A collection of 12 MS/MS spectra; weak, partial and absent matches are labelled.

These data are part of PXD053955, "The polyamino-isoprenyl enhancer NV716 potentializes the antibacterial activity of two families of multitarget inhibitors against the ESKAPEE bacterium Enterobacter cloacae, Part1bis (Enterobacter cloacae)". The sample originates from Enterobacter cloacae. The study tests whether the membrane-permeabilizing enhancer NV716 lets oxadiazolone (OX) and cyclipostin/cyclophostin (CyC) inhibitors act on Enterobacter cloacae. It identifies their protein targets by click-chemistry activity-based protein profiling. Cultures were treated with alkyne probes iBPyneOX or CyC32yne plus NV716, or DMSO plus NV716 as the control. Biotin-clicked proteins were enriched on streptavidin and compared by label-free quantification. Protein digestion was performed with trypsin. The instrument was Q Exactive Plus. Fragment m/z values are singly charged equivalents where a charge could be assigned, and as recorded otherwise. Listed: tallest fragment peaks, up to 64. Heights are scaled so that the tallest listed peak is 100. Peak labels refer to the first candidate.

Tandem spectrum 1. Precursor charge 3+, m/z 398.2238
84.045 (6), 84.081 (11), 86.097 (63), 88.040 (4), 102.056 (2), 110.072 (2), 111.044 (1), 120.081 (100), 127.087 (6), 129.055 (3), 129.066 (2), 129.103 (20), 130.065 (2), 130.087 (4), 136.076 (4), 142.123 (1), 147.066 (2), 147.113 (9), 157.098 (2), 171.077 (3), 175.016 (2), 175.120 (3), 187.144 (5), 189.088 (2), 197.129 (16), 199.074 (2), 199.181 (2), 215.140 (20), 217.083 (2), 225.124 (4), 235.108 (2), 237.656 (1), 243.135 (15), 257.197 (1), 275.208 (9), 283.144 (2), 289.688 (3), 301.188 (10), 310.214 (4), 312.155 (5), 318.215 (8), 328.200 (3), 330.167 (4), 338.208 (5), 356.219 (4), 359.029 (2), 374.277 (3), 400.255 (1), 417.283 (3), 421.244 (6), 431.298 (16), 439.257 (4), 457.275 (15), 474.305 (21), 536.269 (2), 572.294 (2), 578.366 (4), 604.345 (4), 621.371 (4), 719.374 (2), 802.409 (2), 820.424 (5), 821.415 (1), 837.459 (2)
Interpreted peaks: y1 = 147.113 | y2 = 318.215 | y3 = 417.283 | y4 = 474.305 | y4²⁺ = 237.656 | y5 = 621.371 | b2 = 243.135 | b3 = 356.219 | b5 = 572.294 | y1-H2O = 129.103 | y1-NH3 = 130.087 | y2-NH3 = 301.188 | y3-NH3 = 400.255 | y4-NH3 = 457.275 | y5-NH3 = 604.345 | y7-NH3 = 820.424 | b2-H2O = 225.124 | b3-H2O = 338.208 | b4-H2O = 439.257 | a1 = 102.056 | a2 = 215.140 | internal-GV = 157.098 | internal-TD-CO = 189.088 | internal-TD-H2O = 199.074 | internal-TD = 217.083 | internal-ITD-H2O = 312.155 | internal-GVK[+43.0058] = 328.200 | internal-ITD = 330.167 | E-H2O immonium = 84.045 | K-NH3 immonium = 84.081 | L/I immonium = 86.097 | D immonium = 88.040 | F immonium = 120.081
First choice: ELITDFGVK[+43.0058]K [0.90]
PTMs: carbamylation on K9; Bond coverage: 7 of 9

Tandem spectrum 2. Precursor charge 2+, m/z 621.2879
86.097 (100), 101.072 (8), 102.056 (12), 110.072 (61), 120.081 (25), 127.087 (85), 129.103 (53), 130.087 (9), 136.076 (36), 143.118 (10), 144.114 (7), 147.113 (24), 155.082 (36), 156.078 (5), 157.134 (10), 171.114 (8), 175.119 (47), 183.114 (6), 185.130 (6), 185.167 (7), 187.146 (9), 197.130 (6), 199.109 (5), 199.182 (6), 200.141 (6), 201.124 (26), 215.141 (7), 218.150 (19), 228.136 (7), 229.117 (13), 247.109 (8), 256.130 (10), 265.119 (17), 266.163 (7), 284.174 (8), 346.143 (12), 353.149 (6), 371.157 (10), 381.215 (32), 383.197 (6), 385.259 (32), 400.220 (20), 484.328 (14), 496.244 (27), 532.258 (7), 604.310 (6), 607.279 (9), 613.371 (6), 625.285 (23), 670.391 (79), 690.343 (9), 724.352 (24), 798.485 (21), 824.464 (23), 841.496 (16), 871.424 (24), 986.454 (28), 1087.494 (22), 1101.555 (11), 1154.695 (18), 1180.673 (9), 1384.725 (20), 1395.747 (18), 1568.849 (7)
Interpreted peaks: y1 = 147.113 | y2 = 218.150 | y3 = 381.215 | y4 = 496.244 | y5 = 625.285 | y6 = 724.352 | y7 = 871.424 | y8 = 986.454 | y9 = 1087.494 | b2 = 155.082 | b3 = 256.130 | b4 = 371.157 | y1-H2O = 129.103 | y1-NH3 = 130.087 | y2-H2O = 200.141 | y2-NH3 = 201.124 | y5-H2O = 607.279 | b4-H2O = 353.149 | a2 = 127.087 | a3 = 228.136 | E immonium = 102.056 | F immonium = 120.081 | Y immonium = 136.076
First choice: GPTDFVEN[+0.9840]YAK [0.99]
PTMs: deamidation on N8; Bond coverage: 9 of 10

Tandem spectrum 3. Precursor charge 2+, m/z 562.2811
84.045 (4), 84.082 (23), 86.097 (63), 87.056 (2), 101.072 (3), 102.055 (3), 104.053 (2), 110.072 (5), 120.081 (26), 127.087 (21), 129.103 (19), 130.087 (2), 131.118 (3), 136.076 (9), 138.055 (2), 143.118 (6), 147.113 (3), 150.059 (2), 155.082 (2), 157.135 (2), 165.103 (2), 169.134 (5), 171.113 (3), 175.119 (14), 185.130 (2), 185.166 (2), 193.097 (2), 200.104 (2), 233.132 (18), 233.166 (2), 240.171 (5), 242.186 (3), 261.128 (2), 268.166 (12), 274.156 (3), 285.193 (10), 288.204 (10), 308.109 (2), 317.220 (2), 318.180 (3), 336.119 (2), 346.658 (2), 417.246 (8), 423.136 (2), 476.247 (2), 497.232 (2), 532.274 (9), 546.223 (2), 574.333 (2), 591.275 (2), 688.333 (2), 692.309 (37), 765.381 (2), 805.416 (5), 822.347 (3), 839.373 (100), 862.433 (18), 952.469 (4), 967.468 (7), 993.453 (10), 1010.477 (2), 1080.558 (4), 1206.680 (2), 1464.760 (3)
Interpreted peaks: y1 = 175.119 | y2 = 288.204 | y3 = 417.246 | y4 = 532.274 | y5 = 692.309 | y5²⁺ = 346.658 | y6 = 839.373 | y7 = 1010.477 | b2 = 285.193 | y6-NH3 = 822.347 | y7-NH3 = 993.453 | y7-NH3²⁺ = 497.232 | b2-NH3 = 268.166 | internal-FC[+57.0215] = 308.109 | internal-FC[+57.0215]D = 423.136 | E-H2O immonium = 84.045 | L/I immonium = 86.097 | E immonium = 102.055 | F immonium = 120.081
First choice: LK[+43.0058]FC[+57.0215]DELR [0.85]; alternatively other [0.15]
PTMs: carbamylation on K2 and carbamidomethylation on C4; Bond coverage: 7 of 7

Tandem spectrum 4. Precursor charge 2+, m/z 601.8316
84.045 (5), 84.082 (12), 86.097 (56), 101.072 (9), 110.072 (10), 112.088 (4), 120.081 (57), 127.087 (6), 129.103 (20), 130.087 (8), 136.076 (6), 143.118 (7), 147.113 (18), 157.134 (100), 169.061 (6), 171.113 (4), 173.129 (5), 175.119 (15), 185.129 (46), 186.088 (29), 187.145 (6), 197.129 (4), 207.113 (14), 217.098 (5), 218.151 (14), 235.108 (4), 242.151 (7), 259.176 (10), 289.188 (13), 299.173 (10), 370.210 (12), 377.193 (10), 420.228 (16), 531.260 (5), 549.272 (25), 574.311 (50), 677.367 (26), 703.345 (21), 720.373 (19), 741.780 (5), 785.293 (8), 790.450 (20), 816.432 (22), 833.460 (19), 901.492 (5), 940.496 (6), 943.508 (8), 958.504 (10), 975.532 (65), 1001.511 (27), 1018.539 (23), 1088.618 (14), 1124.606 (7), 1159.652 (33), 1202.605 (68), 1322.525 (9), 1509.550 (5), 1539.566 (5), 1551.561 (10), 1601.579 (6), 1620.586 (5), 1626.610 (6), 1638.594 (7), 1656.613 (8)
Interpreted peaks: y1 = 147.113 | y2 = 218.151 | y3 = 289.188 | y4 = 420.228 | y5 = 549.272 | y6 = 720.373 | y7 = 833.460 | y9 = 1018.539 | b2 = 185.129 | b3 = 242.151 | b4 = 370.210 | y1-H2O = 129.103 | y1-NH3 = 130.087 | y5-H2O = 531.260 | y6-NH3 = 703.345 | y7-NH3 = 816.432 | y8-H2O = 943.508 | y9-NH3 = 1001.511 | a2 = 157.134 | internal-LG-CO = 143.118 | internal-LG = 171.113 | internal-GQ = 186.088 | internal-LGQ = 299.173 | E-H2O immonium = 84.045 | K-NH3 immonium = 84.082 | L/I immonium = 86.097 | Q immonium = 101.072
First choice: ALGQIK[+43.0058]EMAAK [0.90]
PTMs: carbamylation on K6; Bond coverage: 9 of 10

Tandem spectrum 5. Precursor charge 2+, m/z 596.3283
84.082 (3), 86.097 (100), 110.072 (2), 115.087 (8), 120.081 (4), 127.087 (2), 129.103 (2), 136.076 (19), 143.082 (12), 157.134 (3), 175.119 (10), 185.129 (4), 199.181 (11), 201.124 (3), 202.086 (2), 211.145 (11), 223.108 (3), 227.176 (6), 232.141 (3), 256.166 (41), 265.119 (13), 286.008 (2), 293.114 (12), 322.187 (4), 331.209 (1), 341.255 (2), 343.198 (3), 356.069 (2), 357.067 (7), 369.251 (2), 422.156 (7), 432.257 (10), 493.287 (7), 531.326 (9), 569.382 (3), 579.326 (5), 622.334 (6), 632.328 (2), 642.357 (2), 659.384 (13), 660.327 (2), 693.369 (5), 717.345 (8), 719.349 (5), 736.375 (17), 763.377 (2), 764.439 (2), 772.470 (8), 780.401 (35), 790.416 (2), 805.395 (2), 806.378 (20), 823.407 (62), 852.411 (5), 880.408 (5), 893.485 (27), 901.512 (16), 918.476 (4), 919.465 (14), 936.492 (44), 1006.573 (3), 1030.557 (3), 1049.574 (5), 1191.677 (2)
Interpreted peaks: y1 = 175.119 | y2 = 322.187 | y3 = 493.287 | y4 = 622.334 | y5 = 736.375 | y6 = 823.407 | y7 = 936.492 | y8 = 1049.574 | b2 = 143.082 | b3 = 256.166 | b4 = 369.251 | y5-NH3 = 719.349 | y6-H2O = 805.395 | y6-NH3 = 806.378 | y7-H2O = 918.476 | y7-NH3 = 919.465 | a2 = 115.087 | a4 = 341.255 | internal-AI-CO = 157.134 | internal-AI = 185.129 | internal-IL-CO = 199.181 | internal-LS = 201.124 | internal-IL = 227.176 | L/I immonium = 86.097 | F immonium = 120.081
First choice: AAILSNEK[+43.0058]FR [0.90]
PTMs: carbamylation on K8; Bond coverage: 8 of 9

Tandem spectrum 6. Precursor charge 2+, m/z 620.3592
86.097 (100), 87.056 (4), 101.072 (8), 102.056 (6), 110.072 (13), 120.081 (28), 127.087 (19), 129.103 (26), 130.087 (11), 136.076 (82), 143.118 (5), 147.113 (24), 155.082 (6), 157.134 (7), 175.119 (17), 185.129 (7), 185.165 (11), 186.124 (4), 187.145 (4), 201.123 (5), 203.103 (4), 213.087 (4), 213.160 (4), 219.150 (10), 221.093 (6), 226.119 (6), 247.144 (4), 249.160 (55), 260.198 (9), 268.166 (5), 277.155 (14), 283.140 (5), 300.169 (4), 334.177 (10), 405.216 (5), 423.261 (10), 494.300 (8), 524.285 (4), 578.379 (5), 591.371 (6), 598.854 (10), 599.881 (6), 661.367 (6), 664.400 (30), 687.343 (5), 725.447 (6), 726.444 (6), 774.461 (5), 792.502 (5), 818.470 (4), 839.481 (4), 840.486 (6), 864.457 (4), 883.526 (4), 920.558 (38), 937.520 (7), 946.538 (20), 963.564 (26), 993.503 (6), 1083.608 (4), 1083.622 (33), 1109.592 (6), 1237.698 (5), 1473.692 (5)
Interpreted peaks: y1 = 147.113 | y2 = 260.198 | y3 = 423.261 | y4 = 494.300 | y6 = 664.400 | y9 = 963.564 | b2 = 277.155 | b3 = 334.177 | b4 = 405.216 | y1-H2O = 129.103 | y1-NH3 = 130.087 | y9-NH3 = 946.538 | y10-NH3 = 1109.592 | a2 = 249.160 | internal-LA-CO = 157.134 | internal-LA = 185.129 | internal-YG = 221.093 | internal-GAK[+43.0058] = 300.169 | L/I immonium = 86.097 | Y immonium = 136.076
First choice: IYGAK[+43.0058]GLAYIK [0.90]
PTMs: carbamylation on K5; Bond coverage: 8 of 10

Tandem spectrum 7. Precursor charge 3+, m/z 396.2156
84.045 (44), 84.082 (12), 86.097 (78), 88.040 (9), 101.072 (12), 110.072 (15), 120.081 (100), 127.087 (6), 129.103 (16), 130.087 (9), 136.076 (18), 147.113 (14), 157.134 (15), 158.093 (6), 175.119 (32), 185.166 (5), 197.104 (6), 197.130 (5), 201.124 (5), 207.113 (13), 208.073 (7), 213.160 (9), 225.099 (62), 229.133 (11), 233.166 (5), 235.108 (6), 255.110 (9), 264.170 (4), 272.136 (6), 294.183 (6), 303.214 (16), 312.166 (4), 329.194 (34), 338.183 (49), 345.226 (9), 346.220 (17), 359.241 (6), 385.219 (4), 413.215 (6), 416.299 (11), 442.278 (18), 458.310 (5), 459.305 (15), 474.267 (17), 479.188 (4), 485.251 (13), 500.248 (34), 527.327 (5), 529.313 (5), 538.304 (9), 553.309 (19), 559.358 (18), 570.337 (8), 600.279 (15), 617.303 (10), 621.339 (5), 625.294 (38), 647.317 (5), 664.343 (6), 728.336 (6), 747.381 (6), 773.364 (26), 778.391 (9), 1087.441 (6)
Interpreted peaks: y1 = 175.119 | y2 = 346.220 | y3 = 459.305 | y4²⁺ = 294.183 | b2 = 225.099 | b3 = 338.183 | b4 = 485.251 | b5 = 600.279 | b6 = 728.336 | y1-NH3 = 158.093 | y2-NH3 = 329.194 | y3-NH3 = 442.278 | y4-NH3 = 570.337 | a2 = 197.104 | Q-NH3 immonium = 84.045 | L/I immonium = 86.097 | D immonium = 88.040 | Q immonium = 101.072 | H immonium = 110.072 | F immonium = 120.081
First choice: SHIFDQLK[+43.0058]R [0.90]
PTMs: carbamylation on K8; Bond coverage: 7 of 8

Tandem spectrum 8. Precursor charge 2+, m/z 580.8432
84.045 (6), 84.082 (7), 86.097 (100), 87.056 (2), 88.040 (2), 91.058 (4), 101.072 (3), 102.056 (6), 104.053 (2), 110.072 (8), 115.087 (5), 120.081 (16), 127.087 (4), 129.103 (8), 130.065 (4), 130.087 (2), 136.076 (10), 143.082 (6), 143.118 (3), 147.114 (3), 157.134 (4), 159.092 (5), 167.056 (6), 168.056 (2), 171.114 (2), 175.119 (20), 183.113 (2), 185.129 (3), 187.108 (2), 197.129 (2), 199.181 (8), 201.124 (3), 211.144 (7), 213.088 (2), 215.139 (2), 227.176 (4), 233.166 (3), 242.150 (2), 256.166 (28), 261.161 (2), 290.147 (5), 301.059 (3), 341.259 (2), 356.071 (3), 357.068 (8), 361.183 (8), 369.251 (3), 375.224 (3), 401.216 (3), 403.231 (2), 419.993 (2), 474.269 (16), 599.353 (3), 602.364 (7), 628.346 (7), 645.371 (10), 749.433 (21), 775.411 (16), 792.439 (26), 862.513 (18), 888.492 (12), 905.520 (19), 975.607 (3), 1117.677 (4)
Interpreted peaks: y1 = 175.119 | y2 = 290.147 | y3 = 361.183 | y4 = 474.269 | y5 = 645.371 | y6 = 792.439 | y7 = 905.520 | b2 = 143.082 | b3 = 256.166 | b4 = 369.251 | y5-NH3 = 628.346 | y6-NH3 = 775.411 | y7-NH3 = 888.492 | a2 = 115.087 | internal-AI-CO = 157.134 | internal-AI = 185.129 | internal-IL-CO = 199.181 | internal-IL = 227.176 | internal-LF-CO = 233.166 | internal-LF = 261.161 | L/I immonium = 86.097 | D immonium = 88.040 | F immonium = 120.081
First choice: AAILFK[+43.0058]IADR [0.45]; alternatively AALLFK[+43.0058]IADR [0.45]
The sequence fits with Ile and with Leu.

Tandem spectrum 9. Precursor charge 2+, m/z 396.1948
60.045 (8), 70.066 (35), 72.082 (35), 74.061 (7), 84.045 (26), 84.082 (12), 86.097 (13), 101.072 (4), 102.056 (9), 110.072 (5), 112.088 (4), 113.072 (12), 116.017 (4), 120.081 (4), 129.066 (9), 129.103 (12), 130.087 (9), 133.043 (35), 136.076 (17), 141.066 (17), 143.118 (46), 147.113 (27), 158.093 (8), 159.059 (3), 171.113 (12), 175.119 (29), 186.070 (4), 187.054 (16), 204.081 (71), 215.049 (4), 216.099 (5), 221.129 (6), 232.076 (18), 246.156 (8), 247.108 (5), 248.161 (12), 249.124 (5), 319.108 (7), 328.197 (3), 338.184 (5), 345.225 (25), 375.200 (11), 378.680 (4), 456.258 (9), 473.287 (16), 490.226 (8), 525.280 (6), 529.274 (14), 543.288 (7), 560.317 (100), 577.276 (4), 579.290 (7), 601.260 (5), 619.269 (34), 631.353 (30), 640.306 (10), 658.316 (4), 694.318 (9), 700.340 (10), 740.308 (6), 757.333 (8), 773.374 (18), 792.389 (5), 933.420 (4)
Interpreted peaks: y1 = 175.119 | y3 = 345.225 | y4 = 473.287 | y5 = 560.317 | y6 = 631.353 | b2 = 232.076 | b3 = 319.108 | y1-NH3 = 158.093 | y3-NH3 = 328.197 | y4-NH3 = 456.258 | y5-NH3 = 543.288 | a1 = 133.043 | a2 = 204.081 | internal-GL-CO = 143.118 | internal-GL = 171.113 | internal-SQ = 216.099 | S immonium = 60.045 | Q-NH3 immonium = 84.045 | L/I immonium = 86.097 | Q immonium = 101.072 | R-NH3 immonium = 112.088
First choice: C[+57.0215]ASQGLR [0.99]
PTMs: carbamidomethylation on C1; Bond coverage: 5 of 6; Cleavage: one end was not made by the enzyme

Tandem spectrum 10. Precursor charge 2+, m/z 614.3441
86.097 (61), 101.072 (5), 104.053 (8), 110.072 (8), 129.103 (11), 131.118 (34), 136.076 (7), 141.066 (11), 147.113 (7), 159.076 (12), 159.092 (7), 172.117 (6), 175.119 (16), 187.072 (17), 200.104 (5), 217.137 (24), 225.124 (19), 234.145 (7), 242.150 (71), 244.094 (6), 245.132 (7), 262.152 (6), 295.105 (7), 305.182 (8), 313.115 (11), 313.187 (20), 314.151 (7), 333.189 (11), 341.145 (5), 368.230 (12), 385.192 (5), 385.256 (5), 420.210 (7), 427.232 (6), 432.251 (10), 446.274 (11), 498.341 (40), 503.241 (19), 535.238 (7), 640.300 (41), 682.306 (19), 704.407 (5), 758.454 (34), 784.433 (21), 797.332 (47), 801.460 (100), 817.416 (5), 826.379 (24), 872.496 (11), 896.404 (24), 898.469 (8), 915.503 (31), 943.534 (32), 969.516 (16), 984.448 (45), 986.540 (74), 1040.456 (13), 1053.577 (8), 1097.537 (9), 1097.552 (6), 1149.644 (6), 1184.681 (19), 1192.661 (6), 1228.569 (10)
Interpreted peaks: y1 = 175.119 | y2 = 262.152 | y3 = 333.189 | y4 = 446.274 | y6 = 704.407 | y7 = 801.460 | y8 = 915.503 | y9 = 986.540 | b2 = 242.150 | b3 = 313.187 | b4 = 427.232 | b10 = 1053.577 | y7-NH3 = 784.433 | y8-NH3 = 898.469 | y9-NH3 = 969.516 | b2-NH3 = 225.124 | internal-AS-H2O = 141.066 | internal-AS = 159.076 | internal-QA = 200.104 | L/I immonium = 86.097 | Q immonium = 101.072
First choice: LQANPSK[+43.0058]IASR [0.90]
PTMs: carbamylation on K7; Bond coverage: 8 of 10

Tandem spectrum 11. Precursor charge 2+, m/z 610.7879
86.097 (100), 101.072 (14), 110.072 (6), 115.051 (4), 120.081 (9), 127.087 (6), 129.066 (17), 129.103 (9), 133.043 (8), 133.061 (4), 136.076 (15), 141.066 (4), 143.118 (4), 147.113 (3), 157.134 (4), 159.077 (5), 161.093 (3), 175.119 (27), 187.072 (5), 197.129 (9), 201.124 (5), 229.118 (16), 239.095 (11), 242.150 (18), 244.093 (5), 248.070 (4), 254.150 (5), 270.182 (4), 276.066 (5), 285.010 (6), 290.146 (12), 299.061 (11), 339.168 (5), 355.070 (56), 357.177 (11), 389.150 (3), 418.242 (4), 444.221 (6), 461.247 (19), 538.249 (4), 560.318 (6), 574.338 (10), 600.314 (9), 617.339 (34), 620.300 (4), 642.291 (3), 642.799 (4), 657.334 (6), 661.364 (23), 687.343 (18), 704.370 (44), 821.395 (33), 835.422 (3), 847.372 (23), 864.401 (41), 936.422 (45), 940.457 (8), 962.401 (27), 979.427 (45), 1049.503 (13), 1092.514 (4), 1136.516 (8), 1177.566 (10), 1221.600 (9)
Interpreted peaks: y1 = 175.119 | y2 = 290.146 | y3 = 461.247 | y4 = 560.318 | y5 = 617.339 | y6 = 704.370 | y7 = 864.401 | y8 = 979.427 | y9 = 1092.514 | b2 = 129.066 | b3 = 242.150 | b4 = 357.177 | y3-NH3 = 444.221 | y5-NH3 = 600.314 | y6-NH3 = 687.343 | y7-NH3 = 847.372 | y8-NH3 = 962.401 | y9-NH3²⁺ = 538.249 | b4-H2O = 339.168 | a2 = 101.072 | internal-LD-CO = 201.124 | internal-LD = 229.118 | internal-C[+57.0215]S = 248.070 | internal-DC[+57.0215] = 276.066 | internal-LDC[+57.0215] = 389.150 | L/I immonium = 86.097 | C(cam) immonium = 133.043
First choice: GALDC[+57.0215]SGVK[+43.0058]DR [0.90]
PTMs: carbamidomethylation on C5 and carbamylation on K9; Bond coverage: 9 of 10

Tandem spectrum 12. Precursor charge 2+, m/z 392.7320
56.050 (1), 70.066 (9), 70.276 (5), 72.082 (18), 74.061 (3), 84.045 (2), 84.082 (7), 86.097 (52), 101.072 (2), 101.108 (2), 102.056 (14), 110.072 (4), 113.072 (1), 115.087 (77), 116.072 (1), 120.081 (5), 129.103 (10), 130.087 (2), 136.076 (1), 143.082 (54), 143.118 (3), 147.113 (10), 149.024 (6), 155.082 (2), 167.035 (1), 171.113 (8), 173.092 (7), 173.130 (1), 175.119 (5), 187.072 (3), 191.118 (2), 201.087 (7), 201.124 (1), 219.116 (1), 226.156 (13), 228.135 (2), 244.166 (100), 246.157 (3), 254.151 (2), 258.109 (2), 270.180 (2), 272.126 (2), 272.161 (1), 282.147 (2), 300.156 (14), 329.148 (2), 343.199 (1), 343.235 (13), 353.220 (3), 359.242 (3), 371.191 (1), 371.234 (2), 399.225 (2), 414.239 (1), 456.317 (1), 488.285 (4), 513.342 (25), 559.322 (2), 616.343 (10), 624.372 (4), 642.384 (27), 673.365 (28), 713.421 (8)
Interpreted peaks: y1 = 147.113 | y2 = 244.166 | y3 = 343.235 | y4 = 456.317 | y5 = 513.342 | y6 = 642.384 | y7 = 713.421 | b2 = 143.082 | b3 = 272.126 | b4 = 329.148 | y1-H2O = 129.103 | y1-NH3 = 130.087 | y2-H2O = 226.156 | y6-H2O = 624.372 | a2 = 115.087 | internal-GI-CO = 143.118 | internal-GI = 171.113 | internal-AE-CO = 173.092 | internal-EG = 187.072 | internal-AE = 201.087 | internal-AEG = 258.109 | internal-GIV = 270.180 | internal-EGI-H2O = 282.147 | internal-EGI = 300.156 | internal-AEGI = 371.191 | internal-EGIV = 399.225 | P immonium = 70.066 | V immonium = 72.082 | E-H2O immonium = 84.045 | K-NH3 immonium = 84.082 | L/I immonium = 86.097 | K immonium = 101.108 | E immonium = 102.056
First choice: AAEGIVPK [0.99]
PTMs: none; Bond coverage: 7 of 7